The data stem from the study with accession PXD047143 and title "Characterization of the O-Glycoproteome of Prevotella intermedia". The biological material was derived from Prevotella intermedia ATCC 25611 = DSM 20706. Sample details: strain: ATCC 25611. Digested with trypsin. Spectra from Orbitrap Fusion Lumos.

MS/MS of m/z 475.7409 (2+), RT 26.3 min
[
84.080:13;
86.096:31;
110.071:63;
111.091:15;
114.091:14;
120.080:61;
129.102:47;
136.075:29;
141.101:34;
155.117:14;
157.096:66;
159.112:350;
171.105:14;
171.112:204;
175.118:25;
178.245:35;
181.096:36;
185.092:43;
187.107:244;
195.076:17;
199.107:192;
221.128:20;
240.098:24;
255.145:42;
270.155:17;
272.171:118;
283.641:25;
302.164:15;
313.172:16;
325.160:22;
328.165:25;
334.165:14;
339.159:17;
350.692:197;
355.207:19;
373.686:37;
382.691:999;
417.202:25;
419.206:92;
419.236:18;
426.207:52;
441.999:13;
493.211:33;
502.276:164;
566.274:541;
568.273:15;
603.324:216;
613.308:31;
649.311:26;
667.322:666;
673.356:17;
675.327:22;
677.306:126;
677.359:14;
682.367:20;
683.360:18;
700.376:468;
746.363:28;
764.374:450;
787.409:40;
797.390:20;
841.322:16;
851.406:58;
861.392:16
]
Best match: VSPTFM(ox)PR (99%)
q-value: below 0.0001
Neutral mass: 949.467 Da
Residues the ladder does not order: none
Ion assignments:
Imm-F 120.080
internal-SP-CO 157.096
a2+ 159.112
internal-PT-CO 171.112
y1+ 175.118
internal-PT-H2O 181.096
internal-SP 185.092
b2+ 187.107
internal-PT 199.107
y2-NH3+ 255.145
y2+ 272.171
y4++ 283.641
y5-CH4SO++ 302.164
y5-H2O++ 325.160
y5++ 334.165
y6-CH4SO++ 350.692
y3-CH4SO+ 355.207
y6-H2O++ 373.686
y6++ 382.691
y7-H2O++ 417.202
y3+ 419.206
y7++ 426.207
internal-PTFM(ox) 493.211
y4-CH4SO+ 502.276
y4+ 566.274
y5-CH4SO+ 603.324
y5-H2O+ 649.311
y5+ 667.322
y6-CH4SO+ 700.376
y6-H2O+ 746.363
y6+ 764.374
y7-CH4SO+ 787.409
y7+ 851.406